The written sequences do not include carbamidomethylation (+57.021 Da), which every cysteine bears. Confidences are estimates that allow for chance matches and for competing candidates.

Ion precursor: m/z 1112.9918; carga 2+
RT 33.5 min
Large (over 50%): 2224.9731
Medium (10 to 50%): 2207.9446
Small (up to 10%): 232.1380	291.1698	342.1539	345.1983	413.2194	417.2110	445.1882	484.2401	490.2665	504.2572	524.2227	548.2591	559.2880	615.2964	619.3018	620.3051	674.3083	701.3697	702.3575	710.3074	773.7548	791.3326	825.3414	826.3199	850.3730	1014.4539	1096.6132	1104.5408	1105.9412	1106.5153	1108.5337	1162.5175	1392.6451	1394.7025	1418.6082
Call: QAYDLSEAGQSHLDFDDTGR (0.90)
PTMs: none; Monoisotopic mass: 2223.9669 Da; Mass error: +1.0 ppm; Protein match: Glycosyltransferase (CCNA_01066, A0A0H3C6E6); Taxon: Caulobacter vibrioides; Measured neutral mass: 2223.969 Da; Order not fixed by the main ion series: Q1-E7, G9-Q10, S11-L13, F15-T18, G19-R20
Peak labels: 232.14 (y2+), 710.31 (y6+), 825.34 (y7+), 1162.52 (y10+), 674.31 (y12++), 1418.61 (y13+), 2224.97 (parent+)

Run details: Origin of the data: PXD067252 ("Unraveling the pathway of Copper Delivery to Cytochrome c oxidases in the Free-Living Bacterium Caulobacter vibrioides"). Sample source (organism): Caulobacter vibrioides NA1000. Recorded for this sample: strain: NA1000; material: whole cells. Cleaved with trypsin. MS/MS acquired on timsTOF Pro.